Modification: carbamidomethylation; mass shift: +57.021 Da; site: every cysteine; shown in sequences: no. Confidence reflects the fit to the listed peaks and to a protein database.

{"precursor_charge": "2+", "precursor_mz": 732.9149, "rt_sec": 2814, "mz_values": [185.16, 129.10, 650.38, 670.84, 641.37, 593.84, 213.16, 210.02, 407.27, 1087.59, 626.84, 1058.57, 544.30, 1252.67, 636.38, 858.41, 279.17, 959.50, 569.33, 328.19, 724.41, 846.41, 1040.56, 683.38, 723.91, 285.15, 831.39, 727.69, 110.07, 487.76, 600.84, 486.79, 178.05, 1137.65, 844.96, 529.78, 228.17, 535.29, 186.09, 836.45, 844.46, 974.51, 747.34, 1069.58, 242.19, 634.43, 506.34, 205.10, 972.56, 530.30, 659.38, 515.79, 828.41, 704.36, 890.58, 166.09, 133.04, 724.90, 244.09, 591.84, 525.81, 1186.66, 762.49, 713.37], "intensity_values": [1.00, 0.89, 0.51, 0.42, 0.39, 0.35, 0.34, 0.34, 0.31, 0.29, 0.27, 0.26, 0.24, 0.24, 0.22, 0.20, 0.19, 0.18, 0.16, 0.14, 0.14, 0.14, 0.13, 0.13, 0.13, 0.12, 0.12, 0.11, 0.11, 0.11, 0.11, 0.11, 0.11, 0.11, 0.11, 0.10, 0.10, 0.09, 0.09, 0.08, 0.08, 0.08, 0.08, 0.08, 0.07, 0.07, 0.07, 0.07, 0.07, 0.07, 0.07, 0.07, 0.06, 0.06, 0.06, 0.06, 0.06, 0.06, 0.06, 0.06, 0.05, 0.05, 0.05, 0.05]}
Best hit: VIDSCKQKVKLF (confident, 99%)
Modified residues: only the fixed ones | Calculated mass: 1463.8170 Da | Precursor error: -1.2 ppm | Intensity explained: 54% | Cleavages seen: 11 of 11 | Measured neutral mass: 1463.815 Da | Residues the ladder does not order: none
Matched peaks: y1 = 166.09, y2 = 279.17, y3 = 407.27, y4 = 506.34, y5 = 634.43, y6 = 762.49, y7 = 890.58, y8^2 = 525.81, y9 = 1137.65, y9^2 = 569.33, y10 = 1252.67, y10^2 = 626.84, y11^2 = 683.38, b2 = 213.16, b3 = 328.19, b7 = 831.39, b8 = 959.50, b9 = 1058.57, b9^2 = 529.78, b10 = 1186.66, b10^2 = 593.84, b11^2 = 650.38, b9-H2O = 1040.56, b11-H2O^2 = 641.37, a2 = 185.16, prec-H2O^2 = 723.91, prec-NH3^2 = 724.41, KV internal = 228.17, KL internal = 242.19, imm(C(cam)) = 133.04

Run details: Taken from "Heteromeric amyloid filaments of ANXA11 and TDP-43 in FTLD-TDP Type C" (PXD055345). The analysed material came from Homo sapiens. The sample: material: prefrontal cortex, sarkosyl-insoluble filament extract; clinical group: FTLD-TDP type C; extract: sarkosyl-insoluble, chymotrypsin digest; fraction: 3. The sample was digested using chymotrypsin. Acquired on Q Exactive Plus with HCD.